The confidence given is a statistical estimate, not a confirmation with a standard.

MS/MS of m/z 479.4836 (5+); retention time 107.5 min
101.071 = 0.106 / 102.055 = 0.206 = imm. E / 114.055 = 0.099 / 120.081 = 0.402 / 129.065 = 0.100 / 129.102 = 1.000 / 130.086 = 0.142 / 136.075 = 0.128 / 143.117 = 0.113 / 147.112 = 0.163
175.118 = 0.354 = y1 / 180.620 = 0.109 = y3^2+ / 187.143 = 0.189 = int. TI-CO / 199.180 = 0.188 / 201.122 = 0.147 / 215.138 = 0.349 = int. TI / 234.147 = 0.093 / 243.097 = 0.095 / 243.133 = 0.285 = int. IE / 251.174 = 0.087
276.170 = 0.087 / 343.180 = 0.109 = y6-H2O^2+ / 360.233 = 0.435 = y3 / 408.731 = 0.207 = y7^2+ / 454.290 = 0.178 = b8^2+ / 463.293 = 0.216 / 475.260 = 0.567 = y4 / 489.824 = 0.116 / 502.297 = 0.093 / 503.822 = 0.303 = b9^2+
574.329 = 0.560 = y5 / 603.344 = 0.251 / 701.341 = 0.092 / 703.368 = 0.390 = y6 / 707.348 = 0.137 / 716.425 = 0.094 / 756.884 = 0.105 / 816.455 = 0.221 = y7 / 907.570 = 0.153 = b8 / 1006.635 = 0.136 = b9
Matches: {"IKDRLPLAVVGSNTIIEVN[Deamidated]GKR": "good, 90%"}
PTMs: deamidation on N19; Chemical formula: C105H185N31O32; Cleavages seen: 8 of 21; Neutral mass: 2392.382 Da; Order not fixed by the main ion series: I1-A8, V10-I15, G20-K21

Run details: The sample material stems from Homo sapiens. The sample: material: peripheral blood mononuclear cells; treatment: inflammatory stimulation; extract: cytoplasmic protein fraction; method: Q Exactive, shotgun LC-MS/MS. The digest was prepared with trypsin. MS/MS fragmentation: HCD.